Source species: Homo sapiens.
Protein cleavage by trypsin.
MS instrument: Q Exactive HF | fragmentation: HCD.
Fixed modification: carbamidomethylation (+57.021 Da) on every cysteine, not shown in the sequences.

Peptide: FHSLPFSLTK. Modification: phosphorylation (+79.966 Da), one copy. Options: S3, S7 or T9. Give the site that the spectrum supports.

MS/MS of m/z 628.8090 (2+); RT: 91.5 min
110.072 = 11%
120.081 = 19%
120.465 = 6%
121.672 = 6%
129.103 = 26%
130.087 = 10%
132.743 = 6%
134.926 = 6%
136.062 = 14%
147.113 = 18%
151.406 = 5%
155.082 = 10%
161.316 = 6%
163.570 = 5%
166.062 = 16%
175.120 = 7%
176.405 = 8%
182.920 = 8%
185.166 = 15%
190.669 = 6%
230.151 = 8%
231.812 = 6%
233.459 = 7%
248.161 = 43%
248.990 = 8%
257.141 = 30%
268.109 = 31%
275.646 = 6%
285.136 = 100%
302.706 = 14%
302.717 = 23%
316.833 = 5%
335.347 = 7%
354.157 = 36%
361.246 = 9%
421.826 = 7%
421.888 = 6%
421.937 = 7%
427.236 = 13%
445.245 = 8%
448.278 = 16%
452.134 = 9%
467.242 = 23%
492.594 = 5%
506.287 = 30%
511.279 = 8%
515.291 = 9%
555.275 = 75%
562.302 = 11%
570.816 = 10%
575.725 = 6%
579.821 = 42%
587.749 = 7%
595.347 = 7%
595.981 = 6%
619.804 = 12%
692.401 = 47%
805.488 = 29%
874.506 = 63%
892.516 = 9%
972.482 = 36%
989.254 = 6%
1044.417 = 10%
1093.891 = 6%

The ion evidence from y4 at 448.278, y6 at 692.401 and y7 at 805.488 matches a modified S3 and not a modification on S7. A modification at S3 accounts for y2 at 248.161, y6 at 692.401 and y7 at 805.488, whereas one at T9 does not. The position is S3, as in FHS[Phospho]LPFSLTK.

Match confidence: 99%
Assigned peaks: 285.14 -> b2, 555.28 -> y9(2+), 874.51 -> y8-98, 692.40 -> y6, 248.16 -> y2, 579.82 -> parent-98(2+), 354.16 -> b3-98, 972.48 -> y8, 506.29 -> y9-98(2+), 257.14 -> a2, 805.49 -> y7, 129.10 -> y1-18, 467.24 -> b4-98, 120.08 -> imm. F, 147.11 -> y1, 448.28 -> y4, 619.80 -> parent-18(2+), 110.07 -> imm. H, 130.09 -> y1-17, 361.25 -> y3, 452.13 -> b3, 445.25 -> internal-LPFS, 230.15 -> y2-18, 595.35 -> y5